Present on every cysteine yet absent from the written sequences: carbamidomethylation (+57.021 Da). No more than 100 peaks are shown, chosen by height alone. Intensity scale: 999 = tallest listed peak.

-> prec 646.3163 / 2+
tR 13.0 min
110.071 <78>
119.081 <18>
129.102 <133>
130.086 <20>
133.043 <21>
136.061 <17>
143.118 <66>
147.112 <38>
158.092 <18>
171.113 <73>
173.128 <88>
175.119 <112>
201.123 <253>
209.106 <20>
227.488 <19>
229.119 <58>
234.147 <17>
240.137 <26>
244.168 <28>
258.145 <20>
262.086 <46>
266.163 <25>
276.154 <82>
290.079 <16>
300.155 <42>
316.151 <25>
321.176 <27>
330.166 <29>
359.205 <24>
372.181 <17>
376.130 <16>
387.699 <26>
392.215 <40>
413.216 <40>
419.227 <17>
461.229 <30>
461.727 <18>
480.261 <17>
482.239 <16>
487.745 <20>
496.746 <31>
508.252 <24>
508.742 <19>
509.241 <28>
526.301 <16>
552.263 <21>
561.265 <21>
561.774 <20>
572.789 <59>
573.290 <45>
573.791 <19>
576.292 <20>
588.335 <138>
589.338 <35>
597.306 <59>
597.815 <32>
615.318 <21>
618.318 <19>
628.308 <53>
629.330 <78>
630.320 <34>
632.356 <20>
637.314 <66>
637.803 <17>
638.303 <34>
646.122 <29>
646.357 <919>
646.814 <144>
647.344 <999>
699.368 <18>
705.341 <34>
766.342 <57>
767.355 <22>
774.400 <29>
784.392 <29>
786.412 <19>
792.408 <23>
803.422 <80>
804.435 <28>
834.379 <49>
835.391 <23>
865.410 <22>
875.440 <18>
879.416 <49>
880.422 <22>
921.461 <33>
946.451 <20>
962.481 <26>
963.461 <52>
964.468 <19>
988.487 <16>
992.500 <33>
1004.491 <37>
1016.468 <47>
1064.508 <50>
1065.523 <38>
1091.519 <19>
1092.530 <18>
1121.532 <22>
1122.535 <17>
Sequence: SLEKEELCQR
Match confidence: fairly confident, 95%
Chemical formula: C52H90N16O20S; Mass error: -4.5 ppm; Residues the ladder does not order: S1-L2, L7-Q9
What each peak is: b2 201.123 | y1 175.119 | a2 173.128 | p-H2O++ 637.314 | y6 834.379 | y5 705.341 | b3 330.166 | y7 962.481 | immonium C(cam) 133.043 | y4 576.292 | y8 1091.519 | y1-NH3 158.092 | y8 M+1 1092.530 | p-NH3++ 637.803

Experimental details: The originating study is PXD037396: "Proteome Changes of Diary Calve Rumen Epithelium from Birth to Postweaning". The biological material was derived from Bos taurus. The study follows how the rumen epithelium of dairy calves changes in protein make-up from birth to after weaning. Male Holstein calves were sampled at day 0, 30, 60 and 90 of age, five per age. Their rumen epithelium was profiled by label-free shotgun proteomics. Conditions of this sample: strain: Holstein; material: rumen epithelium. The protease here was trypsin. Fragmentation by HCD; spectra measured on Q Exactive HF.